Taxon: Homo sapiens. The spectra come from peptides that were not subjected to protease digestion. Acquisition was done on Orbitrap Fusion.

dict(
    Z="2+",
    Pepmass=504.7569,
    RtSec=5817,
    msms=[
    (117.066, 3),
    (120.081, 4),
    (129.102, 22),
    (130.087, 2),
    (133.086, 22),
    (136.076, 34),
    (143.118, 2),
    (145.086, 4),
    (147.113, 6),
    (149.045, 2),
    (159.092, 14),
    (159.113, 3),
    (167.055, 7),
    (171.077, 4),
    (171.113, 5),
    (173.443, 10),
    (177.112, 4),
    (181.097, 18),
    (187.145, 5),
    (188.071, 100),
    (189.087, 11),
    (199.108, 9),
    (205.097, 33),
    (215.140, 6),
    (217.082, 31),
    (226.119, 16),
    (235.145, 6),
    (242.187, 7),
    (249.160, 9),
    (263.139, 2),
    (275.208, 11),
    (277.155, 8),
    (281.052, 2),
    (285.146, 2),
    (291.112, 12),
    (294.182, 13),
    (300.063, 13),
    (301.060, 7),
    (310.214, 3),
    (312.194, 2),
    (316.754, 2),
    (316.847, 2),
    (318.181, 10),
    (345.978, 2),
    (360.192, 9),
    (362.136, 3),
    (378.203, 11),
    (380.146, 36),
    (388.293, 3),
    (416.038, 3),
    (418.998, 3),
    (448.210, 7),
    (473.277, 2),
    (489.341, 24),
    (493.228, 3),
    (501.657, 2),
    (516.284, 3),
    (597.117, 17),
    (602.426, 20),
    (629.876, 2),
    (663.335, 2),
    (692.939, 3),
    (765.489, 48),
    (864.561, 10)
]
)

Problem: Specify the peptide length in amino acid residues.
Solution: The peptide has 8 residues.

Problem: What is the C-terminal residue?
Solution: W = tryptophan.

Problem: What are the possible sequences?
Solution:
  SEYLPTLW 0.95

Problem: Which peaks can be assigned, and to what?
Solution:
- Y immonium, 136.076
- W immonium, 159.092
- a2, 189.087
- y1, 205.097
- b2, 217.082
- internal LPT-18, 294.182
- internal LPT, 312.194
- y2, 318.181
- b3-18, 362.136
- b3, 380.146
- b4, 493.228
- y4, 516.284
Probably co-isolated: GSVYITLKK (2+), giving y1 147.113, y2 275.208, y3 388.293, y4 489.341, y5 602.426, y6 765.489, y7 864.561